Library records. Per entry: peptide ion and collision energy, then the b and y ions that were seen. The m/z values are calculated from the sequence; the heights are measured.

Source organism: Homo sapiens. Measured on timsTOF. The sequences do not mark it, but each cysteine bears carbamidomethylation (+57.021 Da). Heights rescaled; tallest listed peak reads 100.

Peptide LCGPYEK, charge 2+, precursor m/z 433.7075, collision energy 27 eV
274.122(28) (b2);
276.155(26) (y2);
331.143(10) (b3);
439.219(20) (y3);
536.271(39) (y4);
593.293(100) (y5);
753.324(91) (y6)

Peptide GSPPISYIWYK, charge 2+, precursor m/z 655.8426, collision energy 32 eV
242.114(58) (b3);
310.176(52) (y2);
339.166(43) (b4);
452.250(72) (b5);
496.255(56) (y3);
609.340(61) (y4);
772.403(64) (y5);
815.430(38) (b8);
859.435(71) (y6);
972.519(72) (y7);
1001.509(43) (b9);
1069.572(100) (y8);
1166.625(44) (y9)

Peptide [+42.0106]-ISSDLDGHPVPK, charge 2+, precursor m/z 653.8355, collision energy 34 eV
244.166(100) (y2);
440.287(77) (y4);
445.193(68) (b4);
577.346(53) (y5);
634.367(50) (y6);
749.394(62) (y7);
862.478(35) (y8);
867.384(67) (b8);
977.505(32) (y9);
1063.505(69) (b10);
1064.537(77) (y10);
1151.569(65) (y11)

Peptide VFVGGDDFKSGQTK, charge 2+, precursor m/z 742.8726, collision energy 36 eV
575.282(100) (b6);
690.309(31) (b7);
965.473(57) (b9);
1025.490(25) (y9);
1052.505(35) (b10);
1139.533(52) (y11);
1237.585(43) (b12);
1238.601(42) (y12);
1338.632(50) (b13)

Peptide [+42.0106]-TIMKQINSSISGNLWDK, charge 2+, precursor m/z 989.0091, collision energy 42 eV
448.219(100) (y3);
644.344(71) (b5);
757.428(70) (b6);
958.503(21) (b8);
1106.548(42) (y10);
1220.591(28) (y11);
1333.675(11) (y12);
1529.799(21) (b14)

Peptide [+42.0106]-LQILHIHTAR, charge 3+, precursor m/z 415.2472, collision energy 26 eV
242.635(97) (y4 2+);
284.160(63) (b2);
347.204(60) (y3);
367.706(96) (y6 2+);
397.245(86) (b3);
424.248(100) (y7 2+);
484.263(39) (y4);
597.347(66) (y5);
647.388(33) (b5);
734.406(41) (y6);
847.490(81) (y7)

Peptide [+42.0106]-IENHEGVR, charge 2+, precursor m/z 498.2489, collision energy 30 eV
285.145(13) (b2);
331.209(23) (y3);
460.251(24) (y4);
536.246(17) (b4);
597.310(26) (y5);
665.289(8) (b5);
711.353(100) (y6);
722.310(17) (b6);
840.396(44) (y7)